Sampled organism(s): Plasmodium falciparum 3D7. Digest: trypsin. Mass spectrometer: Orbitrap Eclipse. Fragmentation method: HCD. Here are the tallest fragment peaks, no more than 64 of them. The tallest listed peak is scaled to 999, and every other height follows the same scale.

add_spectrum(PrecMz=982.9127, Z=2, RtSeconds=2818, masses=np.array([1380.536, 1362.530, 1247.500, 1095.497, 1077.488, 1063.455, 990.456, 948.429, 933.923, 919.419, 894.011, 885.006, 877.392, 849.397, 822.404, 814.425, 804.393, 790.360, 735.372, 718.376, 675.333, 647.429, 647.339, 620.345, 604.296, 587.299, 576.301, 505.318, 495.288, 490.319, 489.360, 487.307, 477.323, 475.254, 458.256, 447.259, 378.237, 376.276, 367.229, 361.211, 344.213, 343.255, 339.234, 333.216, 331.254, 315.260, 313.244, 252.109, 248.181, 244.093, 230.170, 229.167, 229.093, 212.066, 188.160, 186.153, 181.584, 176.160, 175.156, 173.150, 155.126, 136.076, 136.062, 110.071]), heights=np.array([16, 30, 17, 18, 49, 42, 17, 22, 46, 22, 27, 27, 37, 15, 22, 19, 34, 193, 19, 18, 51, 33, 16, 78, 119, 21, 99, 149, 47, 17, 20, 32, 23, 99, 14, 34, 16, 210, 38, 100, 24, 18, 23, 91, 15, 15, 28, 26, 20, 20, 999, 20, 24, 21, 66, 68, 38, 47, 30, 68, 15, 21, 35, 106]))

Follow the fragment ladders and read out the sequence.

At charge 2+, a precursor m/z of 982.9127 gives a neutral mass of 1963.811 Da.

y series | from C-terminus | start H2O + H+ (19.018):
y1 376.276: +357.258 = K(+229.16)
y2 505.318: +129.042 = E
y3 620.345: +115.027 = D
y4 735.372: +115.027 = D
From the last y ion to the intact peptide (MH+): 1229.45 = an unresolved gap

From the N-terminus, the b series, with one proton (1.007) as its origin:
b1 361.211: +360.204 = M with the terminal +229.16
b2 475.254: +114.043 = N
b3 604.296: +129.042 = E
b4 675.333: +71.037 = A
b5 790.360: +115.027 = D
b6 877.392: +87.032 = S
b7 948.429: +71.037 = A
b8 1063.455: +115.026 = D

The complement of y 735.372 lies 167.00 from b 1063.455: S(+79.97)

[+229.1629]-MNEADSADS[+79.9663]DDEK[+229.1629] matches; calculated mass 1963.812 Da.

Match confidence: almost certain, 99%
Fragment annotation: 230.17 is cleaved tag | 244.09 is internal-NE | 333.22 is a1 | 361.21 is b1 | 376.28 is y1 | 447.26 is a2 | 475.25 is b2 | 487.31 is y2-H2O | 505.32 is y2 | 576.30 is a3 | 604.30 is b3 | 620.35 is y3 | 647.34 is a4 | 675.33 is b4 | 735.37 is y4 | 790.36 is b5 | 804.39 is y5-H3PO4 | 849.40 is a6 | 877.39 is b6 | 919.42 is y6-H3PO4 | 933.92 is precursor-H3PO4^2 | 948.43 is b7 | 990.46 is y7-H3PO4 | 1063.46 is b8 | 1077.49 is y8-H3PO4 | 1247.50 is b10-H3PO4 | 1362.53 is b11-H3PO4